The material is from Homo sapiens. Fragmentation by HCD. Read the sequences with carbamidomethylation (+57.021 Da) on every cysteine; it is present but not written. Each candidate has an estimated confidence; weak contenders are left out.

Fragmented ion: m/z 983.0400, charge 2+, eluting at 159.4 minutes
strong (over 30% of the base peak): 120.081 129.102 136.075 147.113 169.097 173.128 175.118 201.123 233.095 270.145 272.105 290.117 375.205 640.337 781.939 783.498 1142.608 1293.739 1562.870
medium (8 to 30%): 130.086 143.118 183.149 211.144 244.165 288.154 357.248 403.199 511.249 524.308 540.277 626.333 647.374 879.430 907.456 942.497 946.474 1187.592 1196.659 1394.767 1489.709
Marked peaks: 147.11 y1, 783.50 y7, 1293.74 y12, 647.37 y12 2+, 1394.77 y13, 1562.87 y15, 781.94 y15 2+, 233.10 b2, 290.12 b3, 403.20 b4, 129.10 y1-H2O, 130.09 y1-NH3, 272.11 b3-H2O, 375.21 a4, 169.10 internal-PA, 183.15 internal-IP-CO, 211.14 internal-IP, 270.15 internal-PAT, 511.25 internal-PGNEI, 524.31 internal-PVEVV
Top candidate: MTGIPATPGNEIPVEVVLK (confidence 0.90)
Modified residues: none; Chemical formula: C88H149N21O27S; Calculated monoisotopic mass: 1964.0652 Da; Precursor mass error: +0.1 ppm; Matched intensity: 62%; Bond coverage: 7 of 18; Protein match: GMP synthase [glutamine-hydrolyzing] (GMPS, P49915); Location: 646-664; Measured neutral mass: 1964.065 Da; Residues the ladder does not order: M1-T2, P5-A6, P8-I12, P13-L18